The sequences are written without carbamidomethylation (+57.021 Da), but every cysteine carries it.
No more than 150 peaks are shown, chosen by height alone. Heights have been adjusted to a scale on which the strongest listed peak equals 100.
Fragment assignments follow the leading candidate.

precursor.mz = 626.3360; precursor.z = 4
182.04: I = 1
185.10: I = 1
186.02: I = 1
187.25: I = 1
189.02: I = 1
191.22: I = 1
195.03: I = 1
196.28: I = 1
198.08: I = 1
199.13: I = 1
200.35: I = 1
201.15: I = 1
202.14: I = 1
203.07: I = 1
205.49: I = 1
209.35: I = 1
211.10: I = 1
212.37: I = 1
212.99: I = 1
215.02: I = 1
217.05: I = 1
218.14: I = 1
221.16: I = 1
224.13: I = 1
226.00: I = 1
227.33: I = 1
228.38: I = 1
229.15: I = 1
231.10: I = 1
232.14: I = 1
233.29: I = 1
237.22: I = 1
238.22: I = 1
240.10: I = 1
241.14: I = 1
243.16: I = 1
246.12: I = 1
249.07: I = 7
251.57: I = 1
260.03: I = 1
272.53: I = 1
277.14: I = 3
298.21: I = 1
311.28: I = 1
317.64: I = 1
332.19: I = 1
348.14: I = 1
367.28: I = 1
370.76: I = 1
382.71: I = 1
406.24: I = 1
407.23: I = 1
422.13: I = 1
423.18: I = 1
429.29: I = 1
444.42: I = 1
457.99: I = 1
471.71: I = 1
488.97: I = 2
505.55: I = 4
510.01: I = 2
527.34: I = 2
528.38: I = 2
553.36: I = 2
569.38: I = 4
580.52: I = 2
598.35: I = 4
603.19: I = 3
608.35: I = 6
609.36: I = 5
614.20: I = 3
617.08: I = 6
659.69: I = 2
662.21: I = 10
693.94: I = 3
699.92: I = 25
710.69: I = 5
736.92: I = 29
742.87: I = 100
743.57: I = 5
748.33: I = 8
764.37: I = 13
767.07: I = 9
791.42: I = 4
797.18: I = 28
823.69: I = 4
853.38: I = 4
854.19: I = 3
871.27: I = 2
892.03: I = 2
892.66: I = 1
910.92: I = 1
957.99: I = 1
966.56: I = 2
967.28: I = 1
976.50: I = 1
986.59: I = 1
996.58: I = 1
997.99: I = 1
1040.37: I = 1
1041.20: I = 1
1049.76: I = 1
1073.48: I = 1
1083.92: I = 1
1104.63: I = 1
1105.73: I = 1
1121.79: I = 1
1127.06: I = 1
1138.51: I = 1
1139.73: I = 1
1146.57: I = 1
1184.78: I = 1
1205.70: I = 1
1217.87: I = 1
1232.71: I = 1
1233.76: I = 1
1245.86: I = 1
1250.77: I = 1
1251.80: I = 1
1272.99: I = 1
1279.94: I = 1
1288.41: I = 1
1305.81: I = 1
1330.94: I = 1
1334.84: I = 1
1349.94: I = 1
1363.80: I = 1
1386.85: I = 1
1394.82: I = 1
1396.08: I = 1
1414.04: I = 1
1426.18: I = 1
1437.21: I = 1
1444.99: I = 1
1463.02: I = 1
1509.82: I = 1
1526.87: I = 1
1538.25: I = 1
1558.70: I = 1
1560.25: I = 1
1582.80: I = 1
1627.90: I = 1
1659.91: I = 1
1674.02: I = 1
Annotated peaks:
mz,ion
249.07,a2+
277.14,b2+
553.36,y4+
603.19,y10++
659.69,y11++
662.21,y17+++
699.92,y18+++
710.69,y12++
736.92,y19-H2O+++
742.87,y19+++
764.37,y6+
767.07,y13++
797.18,y20+++
823.69,y14++
Top hit: LYELSNHLLTINDIVPNKYDK
Reliability: 99%
Could also be: none found
Elemental formula: C114H180N28O35; Precursor error: -0.7 ppm; Protein match: DNA repair protein RecN (recN, A0A0H3KCW4); Protein positions: 247-267; Protein's organism: Staphylococcus aureus; Stretches of unproven order: S5-H7, N12-V15, P16-N17, K18-K21

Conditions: Sample: Staphylococcus aureus subsp. aureus str. Newman. Sample details: strain: Newman; material: cells; medium: chemically defined medium without methionine; treatment: methionine addition after methionine deprivation; dose: 10 mM methionine. Peptides were produced with trypsin as the protease. MS2 resolution: low (0.5 m/z tolerance).